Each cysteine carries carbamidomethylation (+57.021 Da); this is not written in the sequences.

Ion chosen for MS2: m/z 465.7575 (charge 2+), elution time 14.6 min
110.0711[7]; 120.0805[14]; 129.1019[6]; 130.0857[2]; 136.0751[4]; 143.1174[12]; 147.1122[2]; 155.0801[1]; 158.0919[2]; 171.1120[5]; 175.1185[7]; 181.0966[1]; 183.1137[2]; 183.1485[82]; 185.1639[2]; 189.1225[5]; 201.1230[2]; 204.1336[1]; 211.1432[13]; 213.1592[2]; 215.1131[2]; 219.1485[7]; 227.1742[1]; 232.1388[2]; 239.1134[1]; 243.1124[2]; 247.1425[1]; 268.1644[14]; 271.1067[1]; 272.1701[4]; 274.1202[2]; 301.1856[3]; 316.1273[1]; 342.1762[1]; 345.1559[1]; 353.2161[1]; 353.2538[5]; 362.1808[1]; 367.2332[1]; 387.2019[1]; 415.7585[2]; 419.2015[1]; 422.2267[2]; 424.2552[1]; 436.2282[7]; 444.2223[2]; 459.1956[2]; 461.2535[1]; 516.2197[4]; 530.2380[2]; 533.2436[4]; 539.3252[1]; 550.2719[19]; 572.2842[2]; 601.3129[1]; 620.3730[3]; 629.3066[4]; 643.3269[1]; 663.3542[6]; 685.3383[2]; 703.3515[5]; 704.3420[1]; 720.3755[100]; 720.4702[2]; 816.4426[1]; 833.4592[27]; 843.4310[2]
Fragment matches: 120.0805 -> imm. F; 143.1174 -> int IG-CO; 158.0919 -> y1-NH3; 171.1120 -> int IG; 175.1185 -> y1; 183.1485 -> a2; 211.1432 -> b2; 215.1131 -> y2-NH3; 232.1388 -> y2; 268.1644 -> b3; 342.1762 -> int GING; 362.1808 -> y3-NH3; 419.2015 -> y4-NH3; 436.2282 -> y4; 533.2436 -> y5-NH3; 550.2719 -> y5; 663.3542 -> y6; 703.3515 -> y7-NH3; 720.3755 -> y7; 833.4592 -> y8
Match: PIGINGFGR (fairly confident, 90%)
Mods: none | Error: -8.4 ppm | Intensity explained: 75% | Cleavages seen: 7 of 8 | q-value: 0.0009 | Neutral mass: 929.500 Da | Cleavage: one end was not made by the enzyme

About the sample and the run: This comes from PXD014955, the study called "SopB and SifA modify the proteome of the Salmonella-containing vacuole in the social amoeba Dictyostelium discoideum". Species listed for the study: Dictyostelium discoideum and Salmonella enterica subsp. enterica serovar Typhimurium str. 14028S. Recorded for this sample: fraction: gel slice 6. Enzymatic digestion was performed using trypsin. Instrument: Q Exactive; fragmentation: HCD.